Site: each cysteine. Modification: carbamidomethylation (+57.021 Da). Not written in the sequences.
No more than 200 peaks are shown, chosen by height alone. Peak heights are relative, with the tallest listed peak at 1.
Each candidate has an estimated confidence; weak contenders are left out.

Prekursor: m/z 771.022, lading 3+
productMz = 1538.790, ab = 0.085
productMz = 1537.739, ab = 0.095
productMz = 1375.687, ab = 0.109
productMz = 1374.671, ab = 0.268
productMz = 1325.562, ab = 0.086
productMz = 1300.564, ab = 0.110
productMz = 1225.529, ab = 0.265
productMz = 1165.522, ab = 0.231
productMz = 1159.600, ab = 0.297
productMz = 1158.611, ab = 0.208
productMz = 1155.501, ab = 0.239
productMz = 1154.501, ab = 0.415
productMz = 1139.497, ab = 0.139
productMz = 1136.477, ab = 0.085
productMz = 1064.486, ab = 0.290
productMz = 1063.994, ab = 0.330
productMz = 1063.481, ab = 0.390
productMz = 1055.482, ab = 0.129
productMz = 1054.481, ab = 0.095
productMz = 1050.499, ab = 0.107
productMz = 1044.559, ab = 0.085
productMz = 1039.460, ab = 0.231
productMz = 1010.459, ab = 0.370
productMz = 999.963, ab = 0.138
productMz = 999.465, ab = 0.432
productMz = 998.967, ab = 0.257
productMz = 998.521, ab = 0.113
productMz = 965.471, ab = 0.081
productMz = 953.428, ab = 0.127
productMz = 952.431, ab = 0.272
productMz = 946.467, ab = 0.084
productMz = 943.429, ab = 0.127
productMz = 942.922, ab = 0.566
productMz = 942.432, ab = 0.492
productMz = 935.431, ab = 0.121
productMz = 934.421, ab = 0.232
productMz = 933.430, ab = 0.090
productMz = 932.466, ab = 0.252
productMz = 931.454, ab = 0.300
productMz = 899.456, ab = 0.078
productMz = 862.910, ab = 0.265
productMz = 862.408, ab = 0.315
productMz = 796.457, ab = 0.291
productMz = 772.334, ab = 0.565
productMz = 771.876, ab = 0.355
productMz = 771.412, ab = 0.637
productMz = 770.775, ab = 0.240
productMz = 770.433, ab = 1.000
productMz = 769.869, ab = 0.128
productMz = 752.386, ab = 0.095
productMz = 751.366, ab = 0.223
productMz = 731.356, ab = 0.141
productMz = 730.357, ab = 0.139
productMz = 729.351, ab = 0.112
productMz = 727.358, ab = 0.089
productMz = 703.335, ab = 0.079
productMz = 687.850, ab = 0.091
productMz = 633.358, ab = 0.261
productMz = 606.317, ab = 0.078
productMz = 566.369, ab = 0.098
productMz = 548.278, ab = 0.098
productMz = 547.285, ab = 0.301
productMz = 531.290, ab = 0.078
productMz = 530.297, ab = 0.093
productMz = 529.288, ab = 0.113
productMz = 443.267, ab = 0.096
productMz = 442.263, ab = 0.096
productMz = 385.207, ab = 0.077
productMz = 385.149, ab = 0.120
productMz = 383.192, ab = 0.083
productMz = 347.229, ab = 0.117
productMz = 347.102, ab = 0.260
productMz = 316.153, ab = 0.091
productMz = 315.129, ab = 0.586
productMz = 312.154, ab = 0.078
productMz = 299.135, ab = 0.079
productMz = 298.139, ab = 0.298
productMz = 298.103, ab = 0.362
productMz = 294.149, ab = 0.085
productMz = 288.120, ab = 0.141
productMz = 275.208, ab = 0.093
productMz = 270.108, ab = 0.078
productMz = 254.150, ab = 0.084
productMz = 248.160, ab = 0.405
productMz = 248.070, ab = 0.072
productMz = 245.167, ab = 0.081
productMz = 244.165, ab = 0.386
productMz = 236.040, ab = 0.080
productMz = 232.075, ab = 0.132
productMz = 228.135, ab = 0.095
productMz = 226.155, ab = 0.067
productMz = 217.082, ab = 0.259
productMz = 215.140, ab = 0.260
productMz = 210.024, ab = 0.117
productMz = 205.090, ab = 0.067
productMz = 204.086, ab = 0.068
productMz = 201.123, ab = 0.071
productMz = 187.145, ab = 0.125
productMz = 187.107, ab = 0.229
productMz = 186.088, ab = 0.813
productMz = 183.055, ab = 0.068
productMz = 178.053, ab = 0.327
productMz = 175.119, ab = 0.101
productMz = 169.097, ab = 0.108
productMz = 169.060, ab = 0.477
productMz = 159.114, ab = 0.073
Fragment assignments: 169.06 -> b(2)-NH3, 186.09 -> b(2), 275.21 -> y(2), 298.10 -> b(3)-NH3, 315.13 -> b(3), 347.10 -> int(CAD), 566.37 -> y(4), 687.85 -> y(11)²⁺, 796.46 -> y(6), 862.41 -> y(14)²⁺, 862.91 -> y(14)²⁺ iso1, 933.43 -> y(15)-H2O²⁺, 942.43 -> y(15)²⁺, 998.97 -> y(16)²⁺, 999.47 -> y(16)²⁺ iso1, 999.96 -> y(16)²⁺ iso2, 1044.56 -> y(8), 1054.48 -> y(17)-H2O²⁺, 1063.48 -> y(17)²⁺, 1158.61 -> y(9), 1374.67 -> y(11), 1537.74 -> y(12)
Leading candidate: GQELCADYSENTFTEYKKK
Conf.: 0.99
PTMs: only the fixed ones
Calculated mass: 2310.0474 Da
Bonds covered: 11 of 18
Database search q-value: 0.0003
Neutral mass: 2310.044 Da
Stretches of unproven order: G1-Q2, A6-D7, S9-E10, T12-F13, T14-E15, Y16-K17

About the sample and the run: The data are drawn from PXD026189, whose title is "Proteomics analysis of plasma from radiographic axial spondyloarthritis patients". Species: Homo sapiens. The sample: material: depleted plasma; treatment: adalimumab; clinical group: axial spondyloarthritis, non-responder. Digestion protease: trypsin. The data come from Q Exactive HF.